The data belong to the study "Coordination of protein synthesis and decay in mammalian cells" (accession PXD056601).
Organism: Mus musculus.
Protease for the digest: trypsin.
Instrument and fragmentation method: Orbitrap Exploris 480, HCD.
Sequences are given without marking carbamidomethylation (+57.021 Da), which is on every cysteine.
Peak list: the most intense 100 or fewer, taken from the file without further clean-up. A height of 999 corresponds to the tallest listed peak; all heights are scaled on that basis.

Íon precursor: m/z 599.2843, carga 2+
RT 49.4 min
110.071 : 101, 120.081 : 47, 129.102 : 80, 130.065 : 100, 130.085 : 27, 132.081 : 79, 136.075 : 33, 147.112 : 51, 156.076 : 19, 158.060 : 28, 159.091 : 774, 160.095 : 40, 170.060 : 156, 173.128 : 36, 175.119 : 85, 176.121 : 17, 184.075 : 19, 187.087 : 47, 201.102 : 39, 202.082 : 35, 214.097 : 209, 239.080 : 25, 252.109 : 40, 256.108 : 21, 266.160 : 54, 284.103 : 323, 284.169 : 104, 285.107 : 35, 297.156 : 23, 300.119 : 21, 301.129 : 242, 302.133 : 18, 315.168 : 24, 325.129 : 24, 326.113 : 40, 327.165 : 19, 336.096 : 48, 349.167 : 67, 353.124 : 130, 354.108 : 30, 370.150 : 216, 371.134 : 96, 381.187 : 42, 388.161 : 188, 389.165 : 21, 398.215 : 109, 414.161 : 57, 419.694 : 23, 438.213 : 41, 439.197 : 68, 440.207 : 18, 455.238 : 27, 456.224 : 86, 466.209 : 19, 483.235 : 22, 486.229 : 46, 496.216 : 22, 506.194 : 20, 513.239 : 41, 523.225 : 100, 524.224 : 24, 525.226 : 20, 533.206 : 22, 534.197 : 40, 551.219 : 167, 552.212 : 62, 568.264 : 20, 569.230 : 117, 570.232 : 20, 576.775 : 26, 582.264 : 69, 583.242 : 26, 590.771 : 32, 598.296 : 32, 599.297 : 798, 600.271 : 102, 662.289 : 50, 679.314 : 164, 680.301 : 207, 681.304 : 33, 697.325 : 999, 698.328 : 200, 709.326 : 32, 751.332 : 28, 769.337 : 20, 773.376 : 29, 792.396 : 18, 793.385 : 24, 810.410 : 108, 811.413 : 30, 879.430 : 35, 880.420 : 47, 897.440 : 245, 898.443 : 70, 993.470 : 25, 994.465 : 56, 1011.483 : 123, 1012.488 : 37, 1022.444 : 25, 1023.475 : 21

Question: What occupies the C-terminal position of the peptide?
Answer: That is lysine (K).

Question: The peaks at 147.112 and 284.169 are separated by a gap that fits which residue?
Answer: The residue mass of histidine (H) is 137.059, which matches the gap of 137.057.

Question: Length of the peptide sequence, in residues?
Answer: The peptide is 10 residues long.

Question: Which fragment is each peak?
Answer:
mz,ion
147.11,y1 +K
284.17,y2 +H
398.22,y3 +N
513.24,y4 +D
697.33,y6 +PS
349.17,y6^2+
810.41,y7 +L
897.44,y8 +S
1011.48,y9 +N
301.13,b2 +WN
388.16,b3 +S
129.10,y1-18
130.09,y1-17
266.16,y2-18
381.19,y3-17
496.22,y4-17
582.26,y5-18
583.24,y5-17
679.31,y6-18
680.30,y6-17
792.40,y7-18
793.39,y7-17
879.43,y8-18
880.42,y8-17
993.47,y9-18
994.47,y9-17
284.10,b2-17
370.15,b3-18
371.13,b3-17
483.24,b4-18
590.77,precursor-17^2+
202.08,int. NS
252.11,int. NH
297.16,int. NSL-18
300.12,int. PSD
315.17,int. NSL
414.16,int. PSDN
551.22,int. PSDNH
110.07,imm H
159.09,imm W
160.10,imm W M+1
285.11,b2-17 M+1
302.13,b2 M+1
389.17,b3 M+1
681.30,y6-17 M+1
698.33,y6 M+1
811.41,y7 M+1
898.44,y8 M+1
1012.49,y9 M+1

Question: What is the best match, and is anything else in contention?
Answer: WNSLPSDNHK 99%